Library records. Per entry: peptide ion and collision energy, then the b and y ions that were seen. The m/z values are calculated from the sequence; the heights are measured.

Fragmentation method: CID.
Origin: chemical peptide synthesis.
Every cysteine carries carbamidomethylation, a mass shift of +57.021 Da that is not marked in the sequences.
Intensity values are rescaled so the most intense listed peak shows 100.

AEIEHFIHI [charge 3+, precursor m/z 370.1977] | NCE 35
132.102 1 y1+
201.087 19 b2+
290.640 2 b5++
333.690 5 y5++
364.174 5 b6++
398.211 9 y6++
454.753 100 y7++
489.246 6 b8++
519.274 15 y8++
529.313 2 y4+
666.372 2 y5+

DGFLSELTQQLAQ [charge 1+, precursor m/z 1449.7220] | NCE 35
587.315 3 y5+
649.283 2 b6+
688.362 4 y6+
762.367 10 b7+
801.446 3 y7+
863.415 7 b8+
930.489 2 y8+
991.473 16 b9+
1017.521 4 y9+
1119.532 42 b10+
1130.605 2 y10+
1232.616 100 b11+
1277.674 2 y11+
1303.653 93 b12+
1334.695 1 y12+

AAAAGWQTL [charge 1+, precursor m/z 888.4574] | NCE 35
285.156 1 b4+
342.177 6 b5+
361.208 5 y3+
528.257 74 b6+
547.287 10 y4+
604.309 10 y5+
656.315 90 b7+
675.346 33 y6+
746.383 38 y7+
757.363 100 b8+
817.420 1 y8+

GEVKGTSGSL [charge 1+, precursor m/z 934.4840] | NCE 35
286.140 3 b3+
414.235 6 b4+
471.256 7 b5+
521.257 12 y6+
572.304 22 b6+
649.352 62 y7+
659.336 21 b7+
716.357 13 b8+
748.420 100 y8+
803.389 33 b9+
877.463 1 y9+

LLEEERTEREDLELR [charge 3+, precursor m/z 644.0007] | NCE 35
227.175 1 b2+
288.203 28 y2+
465.754 6 y7++
530.330 14 y4+
578.801 4 b9++
580.799 2 y9++
658.849 4 y10++
700.836 24 b11++
723.371 1 y11++
757.378 7 b12++
770.404 2 b6+
774.399 2 y6+
787.892 1 y12++
821.900 100 b13++
852.413 2 y13++
878.442 11 b14++
1000.495 3 b8+